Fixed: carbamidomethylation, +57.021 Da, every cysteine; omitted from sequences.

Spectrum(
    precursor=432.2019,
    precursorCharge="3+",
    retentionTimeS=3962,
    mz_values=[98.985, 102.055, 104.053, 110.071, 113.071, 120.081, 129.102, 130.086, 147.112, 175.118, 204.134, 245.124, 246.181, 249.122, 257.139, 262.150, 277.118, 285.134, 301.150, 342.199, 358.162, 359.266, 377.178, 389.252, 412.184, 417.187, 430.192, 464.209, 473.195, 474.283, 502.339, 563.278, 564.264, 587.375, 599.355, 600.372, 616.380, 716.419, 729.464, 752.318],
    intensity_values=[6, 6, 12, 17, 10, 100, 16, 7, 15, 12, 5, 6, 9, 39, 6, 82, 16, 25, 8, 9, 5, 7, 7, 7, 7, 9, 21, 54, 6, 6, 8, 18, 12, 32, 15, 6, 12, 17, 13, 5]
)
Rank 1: KGDELGMFHFGG - highly likely
PTMs: none
Formula: C58H83N15O17S
Monoisotopic mass: 1293.5812 Da
Mass error: +2.1 ppm
Cleavages seen: 4 of 11
Fragment assignments: 102.055 [imm E], 104.053 [imm M], 110.071 [imm H], 120.081 [imm F], 301.150 [b3], 358.162 [internal DEL], 412.184 [b4-H2O], 417.187 [y4], 430.192 [b4], 473.195 [internal GMFH], 752.318 [y7]

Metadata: Proteins were digested with trypsin. Spectra from Q Exactive HF-X, fragmentation method HCD.